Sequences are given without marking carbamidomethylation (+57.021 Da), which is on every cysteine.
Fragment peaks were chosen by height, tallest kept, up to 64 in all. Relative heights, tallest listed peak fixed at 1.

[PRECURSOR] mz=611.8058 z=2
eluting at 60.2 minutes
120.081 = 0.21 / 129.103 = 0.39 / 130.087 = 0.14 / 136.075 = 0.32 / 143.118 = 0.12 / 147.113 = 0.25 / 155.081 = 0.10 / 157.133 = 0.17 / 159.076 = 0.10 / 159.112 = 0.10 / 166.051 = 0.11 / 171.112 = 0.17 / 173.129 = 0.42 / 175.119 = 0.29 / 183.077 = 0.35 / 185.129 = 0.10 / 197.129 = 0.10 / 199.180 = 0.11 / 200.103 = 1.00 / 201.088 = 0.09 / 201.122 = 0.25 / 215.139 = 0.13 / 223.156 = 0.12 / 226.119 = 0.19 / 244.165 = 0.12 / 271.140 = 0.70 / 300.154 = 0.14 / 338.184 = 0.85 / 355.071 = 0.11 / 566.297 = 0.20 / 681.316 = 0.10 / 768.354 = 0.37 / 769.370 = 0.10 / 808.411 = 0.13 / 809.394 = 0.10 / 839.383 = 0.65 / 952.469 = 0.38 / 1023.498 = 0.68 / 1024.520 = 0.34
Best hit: AQALASDLDYR
ID confidence: 99%
Molecular formula: C52H83N15O19 | Precursor mass error: -1.6 ppm | Backbone bonds with an ion: 8 of 10 | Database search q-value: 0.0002 | Residues the ladder does not order: A1-Q2, L8-D9
Annotated peaks: b2 200.103, y2 338.184, b3 271.140, y9 1023.498, y7 839.383, y8 952.469, y6 768.354, b2-17 183.077, imm. Y 136.075, y1 175.119, y4 566.297, internal-AL-28 157.133, internal-AL 185.129, y5 681.316, internal-AS 159.076

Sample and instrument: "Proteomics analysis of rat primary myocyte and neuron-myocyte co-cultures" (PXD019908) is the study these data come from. The sample was taken from Rattus norvegicus. The study asks how sympathetic neurons affect cardiomyocyte network dynamics and conduction, using neonatal rat cardiomyocyte monocultures and sympathetic stellate neuron–cardiomyocyte co-cultures. Label-free proteomics compared co-cultures with myocyte monocultures. Only the co-culture runs are in this set. Recorded for this sample: material: neonatal cardiomyocyte and sympathetic neuron co-culture cells; treatment: co-culture with sympathetic stellate neurons. The protease here was trypsin. Instrument of acquisition: Q Exactive.